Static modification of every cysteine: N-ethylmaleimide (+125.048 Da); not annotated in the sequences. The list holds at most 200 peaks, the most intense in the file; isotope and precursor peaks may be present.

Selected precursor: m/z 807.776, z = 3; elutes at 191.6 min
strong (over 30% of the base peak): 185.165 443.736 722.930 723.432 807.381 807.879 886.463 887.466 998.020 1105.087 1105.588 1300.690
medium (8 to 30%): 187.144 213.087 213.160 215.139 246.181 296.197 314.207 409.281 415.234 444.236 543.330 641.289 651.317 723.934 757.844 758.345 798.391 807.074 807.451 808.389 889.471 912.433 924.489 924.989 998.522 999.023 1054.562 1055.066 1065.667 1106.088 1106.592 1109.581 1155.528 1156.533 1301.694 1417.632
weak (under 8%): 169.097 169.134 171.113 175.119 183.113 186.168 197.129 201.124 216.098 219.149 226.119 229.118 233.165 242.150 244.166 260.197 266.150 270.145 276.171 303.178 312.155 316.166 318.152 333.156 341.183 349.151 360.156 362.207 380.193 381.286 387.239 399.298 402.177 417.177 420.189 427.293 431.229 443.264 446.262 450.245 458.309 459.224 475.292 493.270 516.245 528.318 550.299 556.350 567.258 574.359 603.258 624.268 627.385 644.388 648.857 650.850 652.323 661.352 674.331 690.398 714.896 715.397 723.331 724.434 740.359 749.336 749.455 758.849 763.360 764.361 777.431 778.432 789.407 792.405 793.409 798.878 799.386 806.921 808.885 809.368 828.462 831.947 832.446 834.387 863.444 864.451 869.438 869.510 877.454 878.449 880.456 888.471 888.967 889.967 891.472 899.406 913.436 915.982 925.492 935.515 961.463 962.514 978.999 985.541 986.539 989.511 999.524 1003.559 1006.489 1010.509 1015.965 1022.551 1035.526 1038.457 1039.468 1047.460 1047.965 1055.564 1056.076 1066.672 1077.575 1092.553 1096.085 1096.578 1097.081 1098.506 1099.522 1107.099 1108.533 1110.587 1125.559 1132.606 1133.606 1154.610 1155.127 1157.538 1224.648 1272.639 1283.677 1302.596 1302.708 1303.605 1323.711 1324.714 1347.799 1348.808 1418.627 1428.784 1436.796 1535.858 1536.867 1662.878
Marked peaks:
mz,ion
246.181,y2 +VK
446.262,y4 +AE
661.352,y6 +NT
789.407,y7 +Q
886.463,y8 +P
443.736,y8 2+
985.541,y9 +V
493.270,y9 2+
1132.606,y10 +F
1300.690,y12 +PA
650.850,y12 2+
1428.784,y13 +K
714.896,y13 2+
1662.878,y15 +SF
831.947,y15 2+
888.967,y16 2+ +N
924.489,y17 2+ +A
998.020,y18 2+ +F
1054.562,y19 2+ +L
1105.087,y20 2+ +T
213.160,b2 +LV
314.207,b3 +T
427.293,b4 +L
574.359,b5 +F
1436.796,b13
1535.858,b14 +V
869.438,y8-NH3
880.456,y16-NH3 2+
915.982,y17-NH3 2+
989.511,y18-NH3 2+
1096.085,y20-H2O 2+
1096.578,y20-NH3 2+
296.197,b3-H2O
409.281,b4-H2O
556.350,b5-H2O
627.385,b6-H2O
828.462,b8-H2O
185.165,a2
399.298,a4
169.097,PA internal
183.113,VT-H2O internal
187.144,TL-CO internal
201.124,VT internal
215.139,TL internal
216.098,NT internal
226.119,PQ internal
229.118,EV internal
276.171,FK internal
316.166,PAF internal
333.156,FAN internal
349.151,NSF internal
362.207,TLF internal
415.234,PAFV internal
420.189,FANS internal
641.289,PQNTAE internal
186.168,a2 13C
444.236,y8 2+ 13C
715.397,y13 2+ 13C
832.446,y15 2+ 13C
887.466,y8 13C
888.471,y8 13C2
889.471,y16 2+ 13C
889.967,y16 2+ 13C2
924.989,y17 2+ 13C
925.492,y17 2+ 13C2
986.539,y9 13C
998.522,y18 2+ 13C
999.023,y18 2+ 13C2
999.524,y18 2+ 13C3
1055.066,y19 2+ 13C
1055.564,y19 2+ 13C2
1097.081,y20-NH3 2+ 13C
1105.588,y20 2+ 13C
1106.088,y20 2+ 13C2
1106.592,y20 2+ 13C3
1133.606,y10 13C
1301.694,y12 13C
1302.708,y12 13C2
1536.867,b14 13C
Candidate sequences:
#1 LVTLFANSFKPAFVPQNTAEVK (very high)
Molecular formula: C114H177N27O31
Theoretical neutral mass: 2420.3104 Da
Intensity explained: 53%
Observed mass: 2420.306 Da
Probably mixed in: VPDFGWNFSNFQR/2 at m/z 807.37, with y1 175.119, b2 197.129, y2 303.178, b3 312.155, y3 450.245, b4 459.224, b5 516.245, y5 651.317, y6 798.391, y7 912.433, y8 1098.506, y9 1155.528, y10 1302.596, y11 1417.632

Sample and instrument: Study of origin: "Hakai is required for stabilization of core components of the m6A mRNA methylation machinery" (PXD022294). Organism: Drosophila melanogaster. Peptides were generated by digestion with trypsin. Recorded with HCD fragmentation (instrument: Q Exactive Plus).